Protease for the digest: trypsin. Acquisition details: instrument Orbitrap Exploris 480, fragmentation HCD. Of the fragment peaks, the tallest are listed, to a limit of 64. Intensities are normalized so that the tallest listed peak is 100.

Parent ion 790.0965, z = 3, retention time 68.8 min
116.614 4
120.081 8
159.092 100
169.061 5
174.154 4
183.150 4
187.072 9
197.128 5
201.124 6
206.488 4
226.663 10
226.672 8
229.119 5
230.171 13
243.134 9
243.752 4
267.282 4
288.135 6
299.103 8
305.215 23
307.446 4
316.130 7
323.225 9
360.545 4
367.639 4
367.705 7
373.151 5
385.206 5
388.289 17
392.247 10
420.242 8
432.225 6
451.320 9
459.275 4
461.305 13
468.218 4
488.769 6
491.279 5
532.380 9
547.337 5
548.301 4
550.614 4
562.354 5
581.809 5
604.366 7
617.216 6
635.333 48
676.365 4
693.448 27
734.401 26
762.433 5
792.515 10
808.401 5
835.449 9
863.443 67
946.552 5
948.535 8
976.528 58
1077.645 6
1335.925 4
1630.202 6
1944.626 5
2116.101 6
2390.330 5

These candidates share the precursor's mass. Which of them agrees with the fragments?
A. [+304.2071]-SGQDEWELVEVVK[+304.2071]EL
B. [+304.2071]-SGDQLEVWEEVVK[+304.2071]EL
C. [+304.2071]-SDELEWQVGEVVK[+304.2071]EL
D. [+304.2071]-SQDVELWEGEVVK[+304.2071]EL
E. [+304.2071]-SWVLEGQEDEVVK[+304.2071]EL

D = [+304.2071]-SQDVELWEGEVVK[+304.2071]EL. Tally of matched b and y ions: 3 for A, 3 for B, 4 for C, 8 for D and 4 for E.

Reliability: 99%
Explained peaks:
mz,ion
159.092,imm. W
863.443,b5
976.528,b6
635.333,b3
693.448,y3
734.401,b4
305.215,whole tag
792.515,y4
392.247,b1
835.449,a5
243.134,y2-H2O
187.072,EG internal
532.380,VK[+304.2071] internal
948.535,a6
316.130,WE internal
1077.645,y7
288.135,WE-CO internal
201.124,VE-CO internal
562.354,K[+304.2071]E internal
373.151,WEG internal
229.119,VE internal
169.061,EG-H2O internal
385.206,GEVV internal